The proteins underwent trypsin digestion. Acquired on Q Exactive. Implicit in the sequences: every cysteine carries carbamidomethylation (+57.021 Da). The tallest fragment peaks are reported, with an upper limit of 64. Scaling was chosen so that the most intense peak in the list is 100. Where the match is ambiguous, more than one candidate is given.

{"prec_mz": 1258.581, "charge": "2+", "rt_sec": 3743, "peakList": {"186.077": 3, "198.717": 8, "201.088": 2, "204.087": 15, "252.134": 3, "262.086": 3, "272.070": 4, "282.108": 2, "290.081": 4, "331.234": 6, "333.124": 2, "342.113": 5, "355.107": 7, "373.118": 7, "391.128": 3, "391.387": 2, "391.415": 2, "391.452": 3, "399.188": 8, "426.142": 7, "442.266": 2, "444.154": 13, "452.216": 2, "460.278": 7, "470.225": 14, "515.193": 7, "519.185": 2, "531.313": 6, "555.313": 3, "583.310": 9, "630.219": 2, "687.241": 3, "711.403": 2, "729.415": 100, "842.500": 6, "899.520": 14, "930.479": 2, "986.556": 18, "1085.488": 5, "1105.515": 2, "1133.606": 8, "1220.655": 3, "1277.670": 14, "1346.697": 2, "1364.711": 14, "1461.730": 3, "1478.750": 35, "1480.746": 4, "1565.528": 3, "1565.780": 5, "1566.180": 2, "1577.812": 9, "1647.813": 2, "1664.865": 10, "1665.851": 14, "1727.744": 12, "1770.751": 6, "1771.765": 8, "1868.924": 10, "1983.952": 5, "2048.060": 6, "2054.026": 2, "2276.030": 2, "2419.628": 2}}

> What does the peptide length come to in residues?
Residue count: 25.

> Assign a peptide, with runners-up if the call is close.
ECTAADGFSVNSGSFSGLPTAEAIK [near certain]

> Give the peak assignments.
201.09: internal AE; 262.09: a(2); 272.07: b(2)-H2O; 290.08: b(2); 331.23: y(3); 333.12: internal CTA; 373.12: b(3)-H2O; 391.13: b(3); 399.19: internal PTAE; 442.27: y(4)-H2O; 444.15: b(4)-H2O; 460.28: y(4); 470.23: internal PTAEA; 515.19: b(5)-H2O; 531.31: y(5); 583.31: internal PTAEAI; 630.22: b(6)-H2O; 687.24: b(7)-H2O; 711.40: y(7)-H2O; 729.42: y(7); 842.50: y(8); 899.52: y(9); 986.56: y(10); 1133.61: y(11); 1220.66: y(12); 1277.67: y(13); 1346.70: y(14)-H2O; 1364.71: y(14); 1461.73: y(15)-NH3; 1478.75: y(15); 1577.81: y(16); 1647.81: y(17)-NH3; 1664.87: y(17); 1770.75: b(18)-NH3; 1771.77: b(18)-NH3 isotope; 1868.92: y(19); 1983.95: y(20)